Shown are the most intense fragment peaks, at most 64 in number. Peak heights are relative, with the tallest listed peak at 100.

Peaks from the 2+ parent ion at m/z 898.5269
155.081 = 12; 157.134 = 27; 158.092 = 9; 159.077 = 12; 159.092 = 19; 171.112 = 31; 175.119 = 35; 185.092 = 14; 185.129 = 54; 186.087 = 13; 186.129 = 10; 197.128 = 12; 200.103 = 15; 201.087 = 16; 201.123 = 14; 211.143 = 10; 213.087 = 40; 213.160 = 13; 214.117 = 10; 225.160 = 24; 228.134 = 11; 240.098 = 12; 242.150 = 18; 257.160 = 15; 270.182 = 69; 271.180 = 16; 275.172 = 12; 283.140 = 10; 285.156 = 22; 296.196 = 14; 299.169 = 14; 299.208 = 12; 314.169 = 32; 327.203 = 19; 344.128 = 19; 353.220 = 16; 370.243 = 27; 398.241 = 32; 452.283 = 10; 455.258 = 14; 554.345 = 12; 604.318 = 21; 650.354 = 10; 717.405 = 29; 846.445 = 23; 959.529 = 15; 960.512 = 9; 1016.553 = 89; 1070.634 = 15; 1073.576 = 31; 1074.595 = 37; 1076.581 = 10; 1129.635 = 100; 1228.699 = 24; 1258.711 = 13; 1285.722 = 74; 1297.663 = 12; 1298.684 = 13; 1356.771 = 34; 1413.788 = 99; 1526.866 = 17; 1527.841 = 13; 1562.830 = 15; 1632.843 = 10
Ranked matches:
1. LGVIGAGVIGLELGSVWR 0.99
Mods: none | Calculated monoisotopic mass: 1795.0356 Da | Precursor mass error: +2.0 ppm | Intensity explained: 53% | Bond coverage: 13 of 17 | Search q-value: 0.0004 | Source protein: Dihydrolipoyl dehydrogenase (odhL, Q1LLP9) | Protein's organism: Cupriavidus metallidurans | Measured neutral mass: 1795.039 Da | Order taken from the database: L1-G2, G14-W17
Peak labels:
y_1-NH3	158.092
immonium W	159.092
b_2	171.112
y_1	175.119
internal-GAG	186.087
internal-VI	213.160
internal-AGV	228.134
internal-IGA	242.150
b_3	270.182
internal-GAGV	285.156
internal-IGAG	299.169
internal-GVIG	327.203
y_5	604.318
y_6	717.405
y_7	846.445
y_8	959.529
y_9	1016.553
y_10	1129.635
y_11	1228.699
y_12	1285.722
y_13	1356.771
y_14	1413.788
y_15	1526.866
Probable co-eluting peptide: KAGIIAVDLDEGDFLIGAAVTDGQHDVMLFSDAGK (4+, m/z 897.96): b_3 257.160, y_3 275.172, b_4 370.243, b_13 1297.663

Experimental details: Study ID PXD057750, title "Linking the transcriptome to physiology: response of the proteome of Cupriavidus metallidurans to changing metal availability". The sample comes from Cupriavidus metallidurans CH34. Conditions of this sample: medium: Tris-buffered mineral salt medium with sodium gluconate. The digesting enzyme was trypsin. Recorded with HCD fragmentation (instrument: Orbitrap Exploris 480).